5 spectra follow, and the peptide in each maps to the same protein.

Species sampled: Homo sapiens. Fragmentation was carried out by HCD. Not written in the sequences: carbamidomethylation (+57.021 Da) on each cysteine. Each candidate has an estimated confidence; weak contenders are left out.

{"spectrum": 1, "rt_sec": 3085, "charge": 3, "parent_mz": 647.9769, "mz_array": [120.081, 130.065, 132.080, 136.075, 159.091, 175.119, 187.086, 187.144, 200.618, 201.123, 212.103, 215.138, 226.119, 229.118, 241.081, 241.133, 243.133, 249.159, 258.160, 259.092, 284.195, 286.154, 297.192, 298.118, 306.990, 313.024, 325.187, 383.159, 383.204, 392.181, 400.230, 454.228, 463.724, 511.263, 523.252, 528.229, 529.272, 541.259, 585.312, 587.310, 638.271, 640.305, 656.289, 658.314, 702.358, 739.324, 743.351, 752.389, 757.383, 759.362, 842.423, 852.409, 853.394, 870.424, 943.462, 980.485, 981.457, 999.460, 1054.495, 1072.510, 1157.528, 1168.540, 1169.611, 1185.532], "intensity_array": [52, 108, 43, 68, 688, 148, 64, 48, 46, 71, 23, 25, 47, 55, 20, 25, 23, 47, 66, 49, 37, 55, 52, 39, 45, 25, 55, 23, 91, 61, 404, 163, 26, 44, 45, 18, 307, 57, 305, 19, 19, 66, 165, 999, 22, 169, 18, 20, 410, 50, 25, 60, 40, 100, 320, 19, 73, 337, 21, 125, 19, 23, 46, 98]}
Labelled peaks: 658.31 y(5), 159.09 imm. W, 757.38 y(6), 400.23 y(3), 999.46 b(10), 943.46 y(7), 529.27 y(4), 739.32 b(8)-H2O, 656.29 b(7), 454.23 b(5), 175.12 y(1), 1072.51 y(8), 870.42 b(9), 1185.53 b(11), 383.20 y(3)-NH3, 981.46 b(10)-H2O, 201.12 internal VE-CO, 640.31 y(5)-H2O, 852.41 b(9)-H2O, 541.26 b(6), 229.12 internal VE, 286.15 y(2)-NH3, 325.19 b(4), 297.19 a(4), 259.09 internal EE, 187.14 internal TL-CO, 226.12 internal PQ, 200.62 y(3)^2+, 523.25 b(6)-H2O, 511.26 y(4)-H2O, 463.72 y(7)-NH3^2+, 842.42 a(9), 215.14 internal TL, 243.13 internal LE, 212.10 b(3), 1054.50 y(8)-H2O, 241.08 internal EE-H2O, 638.27 b(7)-H2O
First choice: PGGLESDTLQ(deam)WVEEPQR
Estimated confidence: secure
Other candidates: none in contention

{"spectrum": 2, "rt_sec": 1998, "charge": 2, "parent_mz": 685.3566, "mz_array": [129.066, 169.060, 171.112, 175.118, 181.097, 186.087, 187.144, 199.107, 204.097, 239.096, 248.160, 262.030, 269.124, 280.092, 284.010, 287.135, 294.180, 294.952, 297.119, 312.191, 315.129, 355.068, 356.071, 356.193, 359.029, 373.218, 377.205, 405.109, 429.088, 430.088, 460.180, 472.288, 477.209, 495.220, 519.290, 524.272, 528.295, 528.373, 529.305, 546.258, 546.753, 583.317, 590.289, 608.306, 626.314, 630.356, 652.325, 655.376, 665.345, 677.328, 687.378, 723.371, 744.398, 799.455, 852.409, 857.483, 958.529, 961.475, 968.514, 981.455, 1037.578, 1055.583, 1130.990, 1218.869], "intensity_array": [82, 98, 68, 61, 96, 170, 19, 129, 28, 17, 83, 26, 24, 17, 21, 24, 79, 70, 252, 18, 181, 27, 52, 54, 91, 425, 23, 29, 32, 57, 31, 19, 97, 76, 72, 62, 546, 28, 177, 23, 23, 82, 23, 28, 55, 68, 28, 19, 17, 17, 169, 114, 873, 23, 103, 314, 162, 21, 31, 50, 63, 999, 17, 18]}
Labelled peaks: 1055.58 y(11), 744.40 y(8), 528.30 y(11)^2+, 373.22 y(3), 857.48 y(9), 297.12 b(3)-H2O, 315.13 b(3), 529.31 y(5), 186.09 internal GQ, 687.38 y(7), 958.53 y(10), 199.11 internal PT, 169.06 b(2)-H2O, 181.10 internal PT-H2O, 583.32 y(12)-H2O^2+, 294.18 internal PTL-H2O, 495.22 b(5)-H2O, 519.29 y(11)-H2O^2+, 171.11 internal LG, 630.36 y(6), 1037.58 y(11)-H2O, 175.12 y(1), 626.31 b(6), 356.19 y(3)-NH3, 608.31 b(6)-H2O, 287.14 a(3), 472.29 y(4), 312.19 internal PTL
First choice: EGQPTLGGTGVPTR
Estimated confidence: secure
Other candidates: none in contention

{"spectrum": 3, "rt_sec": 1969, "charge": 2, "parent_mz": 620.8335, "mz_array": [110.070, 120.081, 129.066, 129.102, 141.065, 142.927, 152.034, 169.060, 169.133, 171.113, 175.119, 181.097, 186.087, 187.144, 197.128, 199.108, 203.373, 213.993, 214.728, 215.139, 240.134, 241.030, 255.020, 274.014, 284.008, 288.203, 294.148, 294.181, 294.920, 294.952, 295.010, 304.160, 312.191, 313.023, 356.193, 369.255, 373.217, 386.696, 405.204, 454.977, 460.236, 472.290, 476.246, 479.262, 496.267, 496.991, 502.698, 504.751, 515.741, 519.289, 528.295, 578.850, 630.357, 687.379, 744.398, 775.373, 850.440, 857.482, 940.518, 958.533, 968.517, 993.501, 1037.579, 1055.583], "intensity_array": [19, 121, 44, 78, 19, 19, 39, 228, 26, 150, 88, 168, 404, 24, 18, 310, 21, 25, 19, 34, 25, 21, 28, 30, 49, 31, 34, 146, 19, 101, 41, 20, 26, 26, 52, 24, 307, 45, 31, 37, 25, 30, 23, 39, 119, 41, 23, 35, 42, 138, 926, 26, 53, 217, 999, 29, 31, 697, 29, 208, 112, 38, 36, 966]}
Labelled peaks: 744.40 y(8), 1055.58 y(11), 528.30 y(11)^2+, 857.48 y(9), 186.09 b(2), 199.11 internal PT, 373.22 y(3), 169.06 b(2)-NH3, 687.38 y(7), 958.53 y(10), 181.10 internal PT-H2O, 171.11 internal LG, 294.18 internal PTL-H2O, 519.29 y(11)-H2O^2+, 175.12 y(1), 630.36 y(6), 356.19 y(3)-NH3, 479.26 b(5)-H2O, 1037.58 y(11)-H2O, 215.14 internal TL, 850.44 b(10)-H2O, 472.29 y(4), 940.52 y(10)-H2O, 169.13 internal VP-CO, 312.19 internal PTL, 187.14 internal TL-CO, 197.13 internal VP
First choice: GQPTLGGTGVPTR
Estimated confidence: secure
Other candidates: none in contention

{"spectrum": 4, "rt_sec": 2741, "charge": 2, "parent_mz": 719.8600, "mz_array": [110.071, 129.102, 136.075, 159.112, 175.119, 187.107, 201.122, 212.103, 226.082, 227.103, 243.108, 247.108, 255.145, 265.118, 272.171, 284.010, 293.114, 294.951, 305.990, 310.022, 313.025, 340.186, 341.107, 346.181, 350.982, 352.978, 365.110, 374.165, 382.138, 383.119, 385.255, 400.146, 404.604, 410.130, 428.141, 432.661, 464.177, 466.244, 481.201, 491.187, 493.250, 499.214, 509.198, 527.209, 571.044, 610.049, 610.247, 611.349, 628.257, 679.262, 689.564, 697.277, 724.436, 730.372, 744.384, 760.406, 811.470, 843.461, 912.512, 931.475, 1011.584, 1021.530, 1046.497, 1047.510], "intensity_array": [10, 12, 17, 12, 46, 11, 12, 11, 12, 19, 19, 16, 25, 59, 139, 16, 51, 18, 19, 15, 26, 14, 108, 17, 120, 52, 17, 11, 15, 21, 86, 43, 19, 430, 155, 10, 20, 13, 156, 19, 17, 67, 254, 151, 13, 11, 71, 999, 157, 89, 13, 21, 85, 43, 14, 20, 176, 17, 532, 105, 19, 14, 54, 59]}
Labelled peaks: 611.35 y(5), 912.51 y(8), 410.13 b(4)-H2O, 509.20 b(5)-H2O, 811.47 y(7), 628.26 b(6), 428.14 b(4), 527.21 b(5), 272.17 y(2), 341.11 b(3), 385.26 y(3), 724.44 y(6), 610.25 b(6)-H2O, 499.21 a(5), 175.12 y(1), 400.15 a(4), 255.15 y(2)-NH3, 697.28 b(7)-H2O, 1011.58 y(9), 227.10 internal PE, 340.19 internal IPE, 159.11 internal SV-CO, 201.12 internal VT, 187.11 internal SV
First choice: (pyro)-QDNSVTSIPEIPR
Estimated confidence: secure
Other candidates: none in contention

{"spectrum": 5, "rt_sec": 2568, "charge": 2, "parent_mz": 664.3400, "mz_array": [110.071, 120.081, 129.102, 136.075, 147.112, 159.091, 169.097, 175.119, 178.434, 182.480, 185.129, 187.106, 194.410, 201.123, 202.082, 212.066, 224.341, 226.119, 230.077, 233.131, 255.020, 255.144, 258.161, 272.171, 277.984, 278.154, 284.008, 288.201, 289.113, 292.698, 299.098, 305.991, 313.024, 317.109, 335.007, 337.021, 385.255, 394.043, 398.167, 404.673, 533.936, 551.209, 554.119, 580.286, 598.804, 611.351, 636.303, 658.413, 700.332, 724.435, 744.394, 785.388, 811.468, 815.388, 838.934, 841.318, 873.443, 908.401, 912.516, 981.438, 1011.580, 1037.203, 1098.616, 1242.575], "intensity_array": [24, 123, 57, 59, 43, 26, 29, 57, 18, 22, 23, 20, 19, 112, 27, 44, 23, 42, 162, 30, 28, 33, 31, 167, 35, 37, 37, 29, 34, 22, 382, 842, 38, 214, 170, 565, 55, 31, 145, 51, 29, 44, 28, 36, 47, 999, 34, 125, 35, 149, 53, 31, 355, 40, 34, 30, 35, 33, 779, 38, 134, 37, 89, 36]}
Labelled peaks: 611.35 y(5), 912.52 y(8), 299.10 b(3)-H2O, 811.47 y(7), 317.11 b(3), 272.17 y(2), 230.08 b(2), 724.44 y(6), 398.17 b(4)-H2O, 1011.58 y(9), 201.12 internal VT, 1098.62 y(10), 175.12 y(1), 385.26 y(3), 212.07 b(2)-H2O, 289.11 a(3), 255.14 y(2)-NH3, 169.10 internal SV-H2O, 202.08 a(2), 187.11 internal SV
First choice: DNSVTSIPEIPR
Estimated confidence: probable
Other candidates: none in contention

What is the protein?
C-type lectin domain family 14 member A (CLEC14A, Q86T13).

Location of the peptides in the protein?
PGGLESDTLQWVEEPQR (120-136), EGQPTLGGTGVPTR (291-304), GQPTLGGTGVPTR (292-304), QDNSVTSIPEIPR (336-348), DNSVTSIPEIPR (337-348).

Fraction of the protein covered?
Of the 490 residues in the protein, the peptides cover 44, or 9%.